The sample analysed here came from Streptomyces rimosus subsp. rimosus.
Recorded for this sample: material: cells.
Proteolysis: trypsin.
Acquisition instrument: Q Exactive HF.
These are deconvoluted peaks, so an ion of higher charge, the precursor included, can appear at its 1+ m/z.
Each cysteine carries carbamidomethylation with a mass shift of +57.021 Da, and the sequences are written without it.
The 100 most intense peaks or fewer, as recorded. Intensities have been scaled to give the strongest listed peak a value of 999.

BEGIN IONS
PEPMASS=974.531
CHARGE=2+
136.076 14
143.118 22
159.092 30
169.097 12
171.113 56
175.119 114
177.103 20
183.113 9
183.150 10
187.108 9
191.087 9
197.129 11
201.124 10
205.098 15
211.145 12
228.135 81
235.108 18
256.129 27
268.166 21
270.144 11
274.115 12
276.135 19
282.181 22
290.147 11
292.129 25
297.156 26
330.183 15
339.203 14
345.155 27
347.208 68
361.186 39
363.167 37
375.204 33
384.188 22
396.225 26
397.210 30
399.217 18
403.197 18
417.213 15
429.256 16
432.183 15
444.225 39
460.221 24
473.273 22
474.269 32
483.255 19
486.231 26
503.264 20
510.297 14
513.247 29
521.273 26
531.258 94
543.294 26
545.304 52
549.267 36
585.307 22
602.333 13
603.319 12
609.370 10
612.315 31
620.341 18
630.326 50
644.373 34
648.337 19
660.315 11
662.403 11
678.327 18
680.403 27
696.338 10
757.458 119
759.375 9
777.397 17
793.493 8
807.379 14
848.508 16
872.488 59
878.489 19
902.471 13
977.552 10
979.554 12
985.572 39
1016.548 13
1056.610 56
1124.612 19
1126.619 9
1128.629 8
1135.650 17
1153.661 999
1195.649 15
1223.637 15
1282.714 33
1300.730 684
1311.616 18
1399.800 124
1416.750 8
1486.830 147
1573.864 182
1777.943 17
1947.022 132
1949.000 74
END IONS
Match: VAGFSSVFPALDIVAIADR (confidence 0.99)
PTMs: none
Explained intensity: 76%
Precursor neutral mass: 1947.047 Da
Residues whose order the peaks leave open: V1-A2
Assigned peaks: y1 at 175.12; y2 at 290.15; y3 at 361.19; y4 at 474.27; y5 at 545.30; y6 at 644.37; y7 at 757.46; y8 at 872.49; y9 at 985.57; y10 at 1056.61; y11 at 1153.66; y12 at 1300.73; y13 at 1399.80; y14 at 1486.83; y15 at 1573.86; y17 at 1777.94; b2 at 171.11; b3 at 228.14; b4 at 375.20; b6 at 549.27; b7 at 648.34; y11-H2O at 1135.65; y12-H2O at 1282.71; b5-H2O at 444.23; b6-H2O at 531.26; b7-H2O at 630.33; b8-H2O at 777.40; a2 at 143.12; a4 at 347.21; a6 at 521.27; a7 at 620.34; PA internal at 169.10; GF-CO internal at 177.10; SV internal at 187.11; GF internal at 205.10; FS internal at 235.11; AGF internal at 276.14; PAL internal at 282.18; GFS internal at 292.13; AGFS internal at 363.17; PALD internal at 397.21; PALDI internal at 510.30